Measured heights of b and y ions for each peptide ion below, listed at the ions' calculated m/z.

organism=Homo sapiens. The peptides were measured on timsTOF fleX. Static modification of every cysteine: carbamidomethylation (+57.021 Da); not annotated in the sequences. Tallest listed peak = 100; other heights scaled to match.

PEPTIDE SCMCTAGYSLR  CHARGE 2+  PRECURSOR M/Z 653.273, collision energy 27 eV
248.070	56	b2
288.203	32	y2
375.235	52	y3
379.110	72	b3
538.298	39	y4
539.141	44	b4
595.320	100	y5
640.189	25	b5
666.357	49	y6
711.226	40	b6
767.405	41	y7
927.435	57	y8
931.311	20	b8
1018.343	56	b9
1058.476	59	y9

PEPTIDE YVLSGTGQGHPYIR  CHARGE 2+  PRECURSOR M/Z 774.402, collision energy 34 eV
263.139	65	b2
288.203	61	y2
376.223	36	b3
451.266	74	y3
520.277	27	b5
548.319	86	y4
621.324	25	b6
685.378	40	y5
742.399	100	y6
806.404	37	b8
870.458	65	y7
927.480	41	y8
1000.485	30	b10
1085.549	25	y10
1097.537	51	b11
1172.581	40	y11
1285.665	8	y12
1373.685	39	b13

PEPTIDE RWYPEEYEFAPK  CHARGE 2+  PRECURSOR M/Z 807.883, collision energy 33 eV
462.271	43	y4
754.377	15	y6
861.389	100	b6
1153.495	18	b8
1371.600	93	b10

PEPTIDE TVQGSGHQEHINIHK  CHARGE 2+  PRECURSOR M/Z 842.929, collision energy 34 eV
329.182	79	b3
924.417	44	b9
1174.560	98	b11
1212.623	100	y10
1401.687	17	b13

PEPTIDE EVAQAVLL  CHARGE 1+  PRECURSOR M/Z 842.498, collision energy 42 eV
300.155	23	b3
428.214	22	b4
499.251	100	b5
543.350	33	y5
598.320	55	b6
614.387	4	y6
711.404	27	b7

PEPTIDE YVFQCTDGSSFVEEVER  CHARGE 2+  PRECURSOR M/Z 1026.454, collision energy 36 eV
304.162	25	y2
532.273	52	y4
538.266	90	b4
661.315	90	y5
698.297	62	b5
760.384	26	y6
907.452	79	y7
994.484	40	y8
1058.425	33	b9
1081.516	100	y9
1138.537	55	y10
1253.564	48	y11
1354.612	61	y12

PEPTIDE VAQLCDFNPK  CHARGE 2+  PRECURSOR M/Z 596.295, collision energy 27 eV
244.166	23	y2
299.171	27	b3
358.208	21	y3
412.255	30	b4
505.277	17	y4
572.286	7	b5
620.304	21	y5
687.313	17	b6
780.334	100	y6
834.381	15	b7
893.419	56	y7
948.424	14	b8
1021.477	26	y8
1092.514	26	y9

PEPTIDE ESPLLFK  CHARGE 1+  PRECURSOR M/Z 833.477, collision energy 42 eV
294.181	74	y2
314.135	59	b3
407.265	54	y3
427.219	51	b4
520.349	50	y4
540.303	100	b5
617.402	50	y5
687.371	55	b6
704.434	50	y6